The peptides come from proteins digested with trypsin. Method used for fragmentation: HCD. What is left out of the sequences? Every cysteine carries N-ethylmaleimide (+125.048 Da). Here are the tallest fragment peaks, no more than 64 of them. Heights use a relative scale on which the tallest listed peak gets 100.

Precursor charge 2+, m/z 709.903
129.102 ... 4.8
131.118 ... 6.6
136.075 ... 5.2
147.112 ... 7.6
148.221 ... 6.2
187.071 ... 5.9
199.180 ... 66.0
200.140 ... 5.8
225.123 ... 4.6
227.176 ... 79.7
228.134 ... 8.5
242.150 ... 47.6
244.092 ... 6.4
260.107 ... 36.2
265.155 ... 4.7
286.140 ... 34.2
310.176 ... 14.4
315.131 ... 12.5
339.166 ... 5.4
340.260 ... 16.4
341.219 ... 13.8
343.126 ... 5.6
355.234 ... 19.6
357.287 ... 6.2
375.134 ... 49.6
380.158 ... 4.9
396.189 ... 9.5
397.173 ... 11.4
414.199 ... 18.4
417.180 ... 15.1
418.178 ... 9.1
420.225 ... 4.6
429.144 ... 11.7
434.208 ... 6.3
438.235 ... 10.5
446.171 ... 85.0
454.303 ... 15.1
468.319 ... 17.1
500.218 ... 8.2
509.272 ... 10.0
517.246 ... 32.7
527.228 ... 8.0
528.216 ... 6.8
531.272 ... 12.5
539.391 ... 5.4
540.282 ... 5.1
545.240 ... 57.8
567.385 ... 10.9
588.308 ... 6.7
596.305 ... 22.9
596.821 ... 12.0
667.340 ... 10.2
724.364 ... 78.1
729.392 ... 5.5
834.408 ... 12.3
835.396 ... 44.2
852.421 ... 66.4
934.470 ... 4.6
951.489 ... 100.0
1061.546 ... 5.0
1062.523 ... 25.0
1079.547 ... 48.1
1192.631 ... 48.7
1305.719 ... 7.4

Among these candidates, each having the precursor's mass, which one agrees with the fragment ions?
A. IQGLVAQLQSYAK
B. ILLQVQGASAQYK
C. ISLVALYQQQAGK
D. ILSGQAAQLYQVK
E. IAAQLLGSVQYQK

B (ILLQVQGASAQYK). Matching the b and y ions to the spectrum gives 4 for A, 18 for B, 2 for C, 5 for D and 3 for E.

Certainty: 99%
Ions assigned:
y1 147.112
y2 310.176
y3 438.235
y4 509.272
y5 596.305
y6 667.340
y7 724.364
y8 852.421
y9 951.489
y10 1079.547
y10 2+ 540.282
y11 1192.631
y11 2+ 596.821
y12 1305.719
b2 227.176
b3 340.260
b4 468.319
b5 567.385
y1-H2O 129.102
y3-H2O 420.225
y8-H2O 834.408
y8-NH3 835.396
y9-NH3 934.470
y10-H2O 1061.546
y10-NH3 1062.523
y10-H2O 2+ 531.272
y11-NH3 2+ 588.308
a2 199.180
a5 539.391
int QV-CO 200.140
int QV 228.134
int LQ 242.150
int LQV 341.219
int LLQ 355.234
int LLQV 454.303
immonium Y 136.075